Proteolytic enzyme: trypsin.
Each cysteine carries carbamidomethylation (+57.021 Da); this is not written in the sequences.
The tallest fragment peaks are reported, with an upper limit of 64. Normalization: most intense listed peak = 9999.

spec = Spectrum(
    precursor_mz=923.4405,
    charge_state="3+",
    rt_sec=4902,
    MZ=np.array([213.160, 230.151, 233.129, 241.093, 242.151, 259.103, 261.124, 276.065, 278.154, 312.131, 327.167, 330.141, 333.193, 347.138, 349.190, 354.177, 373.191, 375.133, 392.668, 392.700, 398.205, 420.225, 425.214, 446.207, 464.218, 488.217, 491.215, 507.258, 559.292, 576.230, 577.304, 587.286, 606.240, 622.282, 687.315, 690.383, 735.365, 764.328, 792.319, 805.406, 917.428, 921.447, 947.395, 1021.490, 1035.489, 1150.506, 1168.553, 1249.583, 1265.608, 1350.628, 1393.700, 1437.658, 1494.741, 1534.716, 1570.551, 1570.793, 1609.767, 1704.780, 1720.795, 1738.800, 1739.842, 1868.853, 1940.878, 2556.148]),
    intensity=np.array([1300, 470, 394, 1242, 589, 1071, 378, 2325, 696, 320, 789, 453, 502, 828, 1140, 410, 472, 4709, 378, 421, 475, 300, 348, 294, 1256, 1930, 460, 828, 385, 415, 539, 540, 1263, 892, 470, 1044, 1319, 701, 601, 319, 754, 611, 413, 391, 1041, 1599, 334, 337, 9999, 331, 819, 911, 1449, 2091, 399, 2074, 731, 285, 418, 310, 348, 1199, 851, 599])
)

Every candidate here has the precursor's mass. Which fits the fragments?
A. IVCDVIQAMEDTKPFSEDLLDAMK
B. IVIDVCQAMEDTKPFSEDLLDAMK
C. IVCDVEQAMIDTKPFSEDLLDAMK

Answer A: IVCDVIQAMEDTKPFSEDLLDAMK.

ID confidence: secure
Marked peaks: {"213.160": "b2+", "230.151": "internal TK", "242.151": "internal IQ", "261.124": "y2-NH3+", "276.065": "internal CD", "278.154": "y2+", "349.190": "y3+", "373.191": "b3+", "375.133": "internal VCD", "446.207": "y4-H2O+", "464.218": "y4+", "488.217": "b4+", "559.292": "y5-H2O+", "576.230": "internal PFSED", "577.304": "y5+", "587.286": "b5+", "690.383": "y6+", "805.406": "y7+", "917.428": "prec-H2O+++", "1021.490": "y9+", "1168.553": "y10+", "1265.608": "y11+", "1393.700": "y12+", "1494.741": "y13+", "1609.767": "y14+", "1720.795": "y15-H2O+", "1738.800": "y15+", "1940.878": "y17+", "2556.148": "y22+"}
Further peaks fit a co-eluting peptide: GNSIAPYTEDWPSTVDNWIDSSWK/3 at m/z 923.42, with b3+ 259.103, y2+ 333.193, y3+ 420.225, y4+ 507.258, y5+ 622.282, y6+ 735.365, y7+ 921.447, y8+ 1035.489, y10+ 1249.583, y11+ 1350.628, y12+ 1437.658, y13+ 1534.716